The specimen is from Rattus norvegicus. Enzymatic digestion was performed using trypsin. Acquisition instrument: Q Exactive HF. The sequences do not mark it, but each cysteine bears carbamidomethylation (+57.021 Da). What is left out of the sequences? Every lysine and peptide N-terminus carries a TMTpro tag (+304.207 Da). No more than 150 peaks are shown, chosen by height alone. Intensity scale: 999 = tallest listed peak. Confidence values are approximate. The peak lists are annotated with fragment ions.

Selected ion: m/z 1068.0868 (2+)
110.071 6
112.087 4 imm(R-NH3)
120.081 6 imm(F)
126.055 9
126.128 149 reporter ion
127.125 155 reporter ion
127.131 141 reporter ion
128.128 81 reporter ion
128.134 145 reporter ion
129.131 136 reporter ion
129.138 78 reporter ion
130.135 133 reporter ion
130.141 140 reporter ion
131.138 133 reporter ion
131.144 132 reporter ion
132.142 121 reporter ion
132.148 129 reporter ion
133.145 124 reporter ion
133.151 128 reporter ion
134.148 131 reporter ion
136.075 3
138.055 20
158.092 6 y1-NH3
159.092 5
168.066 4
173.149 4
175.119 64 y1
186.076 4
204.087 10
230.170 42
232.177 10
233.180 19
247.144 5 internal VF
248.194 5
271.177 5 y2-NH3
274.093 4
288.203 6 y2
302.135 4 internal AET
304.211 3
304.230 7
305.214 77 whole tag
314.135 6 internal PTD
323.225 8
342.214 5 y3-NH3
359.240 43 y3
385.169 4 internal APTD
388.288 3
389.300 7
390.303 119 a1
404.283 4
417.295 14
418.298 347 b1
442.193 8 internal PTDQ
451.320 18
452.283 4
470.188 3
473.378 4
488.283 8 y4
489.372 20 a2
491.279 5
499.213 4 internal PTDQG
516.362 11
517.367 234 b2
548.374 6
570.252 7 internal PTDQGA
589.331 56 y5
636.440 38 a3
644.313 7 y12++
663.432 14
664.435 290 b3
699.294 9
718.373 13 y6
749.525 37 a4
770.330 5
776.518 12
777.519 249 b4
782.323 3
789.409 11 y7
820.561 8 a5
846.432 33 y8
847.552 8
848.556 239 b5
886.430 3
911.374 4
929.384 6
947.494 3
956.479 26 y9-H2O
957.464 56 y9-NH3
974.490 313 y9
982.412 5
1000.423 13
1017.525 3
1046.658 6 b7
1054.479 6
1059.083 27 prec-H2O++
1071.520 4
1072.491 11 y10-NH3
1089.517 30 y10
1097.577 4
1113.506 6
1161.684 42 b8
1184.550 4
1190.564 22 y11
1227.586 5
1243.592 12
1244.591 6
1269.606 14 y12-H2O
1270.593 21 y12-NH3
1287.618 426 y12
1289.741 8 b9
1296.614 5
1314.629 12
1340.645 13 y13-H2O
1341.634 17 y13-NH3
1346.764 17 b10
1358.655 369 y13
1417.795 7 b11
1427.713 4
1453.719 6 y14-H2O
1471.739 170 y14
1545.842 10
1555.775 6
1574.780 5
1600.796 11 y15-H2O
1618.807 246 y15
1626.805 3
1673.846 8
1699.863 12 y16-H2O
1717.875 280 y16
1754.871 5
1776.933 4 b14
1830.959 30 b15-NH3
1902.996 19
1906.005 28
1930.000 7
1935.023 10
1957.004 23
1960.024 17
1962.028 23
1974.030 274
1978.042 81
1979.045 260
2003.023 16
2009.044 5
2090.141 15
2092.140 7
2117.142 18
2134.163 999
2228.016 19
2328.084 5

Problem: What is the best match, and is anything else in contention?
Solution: IVFIAPTDQGAETEALR 99%

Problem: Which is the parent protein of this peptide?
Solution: 55 kDa erythrocyte membrane protein (Mpp1, Q6F6B2), residues 398 to 414.

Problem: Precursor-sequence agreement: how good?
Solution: Taking 1068.0870 as the calculated m/z, the error equals -0.2 ppm.

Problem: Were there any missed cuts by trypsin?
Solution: Missed sites: 0.

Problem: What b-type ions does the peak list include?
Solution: b1, b2, b3, b4, b5, b7, b8, b9, b10, b11 and b14.